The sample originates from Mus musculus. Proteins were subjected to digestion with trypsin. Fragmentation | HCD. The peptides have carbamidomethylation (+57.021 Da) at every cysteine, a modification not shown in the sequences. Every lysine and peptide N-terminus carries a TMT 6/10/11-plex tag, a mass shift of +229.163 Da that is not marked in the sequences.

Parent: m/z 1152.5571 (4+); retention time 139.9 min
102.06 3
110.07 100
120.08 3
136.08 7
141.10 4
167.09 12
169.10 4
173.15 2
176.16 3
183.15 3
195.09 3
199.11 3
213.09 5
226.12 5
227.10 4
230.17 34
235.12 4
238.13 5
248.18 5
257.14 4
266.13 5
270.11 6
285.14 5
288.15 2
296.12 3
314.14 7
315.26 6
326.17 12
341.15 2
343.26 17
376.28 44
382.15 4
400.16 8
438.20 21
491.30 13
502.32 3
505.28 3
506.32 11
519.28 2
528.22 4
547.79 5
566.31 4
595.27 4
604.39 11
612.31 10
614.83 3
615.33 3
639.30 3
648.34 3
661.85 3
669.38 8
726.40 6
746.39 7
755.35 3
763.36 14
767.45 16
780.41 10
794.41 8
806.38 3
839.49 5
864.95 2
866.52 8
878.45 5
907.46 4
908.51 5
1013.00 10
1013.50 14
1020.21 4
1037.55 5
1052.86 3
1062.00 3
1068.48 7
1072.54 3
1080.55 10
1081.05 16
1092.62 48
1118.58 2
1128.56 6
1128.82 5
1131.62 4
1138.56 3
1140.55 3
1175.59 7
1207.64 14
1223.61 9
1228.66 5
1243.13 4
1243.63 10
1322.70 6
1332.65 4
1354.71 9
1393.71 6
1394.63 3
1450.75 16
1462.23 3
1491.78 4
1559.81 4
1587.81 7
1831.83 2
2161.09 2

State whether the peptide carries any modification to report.
Yes, the peptide is modified: phosphorylation on S6.

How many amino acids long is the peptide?
A total of 38 residues.

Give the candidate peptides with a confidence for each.
LYYGLS[Phospho]EGEVAGHPAGPDPLDPTDLNGAHFDPEVYLDK
Assignment confidence: 0.99

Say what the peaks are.
H immonium = 110.07, y7 = 1092.62, y1 = 376.28, tag ion = 230.17, int. PAGPD = 438.20, b1 = 343.26, b12-H3PO4 = 1450.75, y17(2+) M+1 = 1081.05, y4 = 767.45, b18-H3PO4(2+) M+1 = 1013.50, y8 = 1207.64, y2 = 491.30, int. DPL = 326.17, int. GH-CO = 167.09, b2 = 506.32, y3 = 604.39, y20(2+) M+1 = 1243.63, y17(2+) = 1080.55, b18-H3PO4(2+) = 1013.00, y9 = 1354.71, b9-H3PO4 = 1223.61, b13-H3PO4(2+) = 794.41, b3 = 669.38, int. HFD = 400.16, y5 = 866.52, y10(2+) = 746.39, b21-H3PO4(2+) = 1175.59, int. DPT = 314.14, b13-H3PO4 = 1587.81, Y immonium = 136.08, int. GPD = 270.11, a1 = 315.26, b4 = 726.40, b10-H3PO4 = 1322.70, b5 = 839.49, int. PD = 213.09, b7-H3PO4 = 1037.55, b6-H3PO4 = 908.51, int. HF = 285.14, int. PAG = 226.12, b15-H3PO4(2+) = 878.45, int. AGH = 266.13, int. PA = 169.10, int. HP = 235.12, y10 = 1491.78, int. PE = 227.10, int. PA-CO = 141.10, y20(2+) = 1243.13, int. HF-CO = 257.14, int. GH = 195.09, int. PT = 199.11, E immonium = 102.06, int. DPT-H2O = 296.12, b18(2+) = 1062.00, F immonium = 120.08, int. PLDPTD = 639.30, int. AGPD = 341.15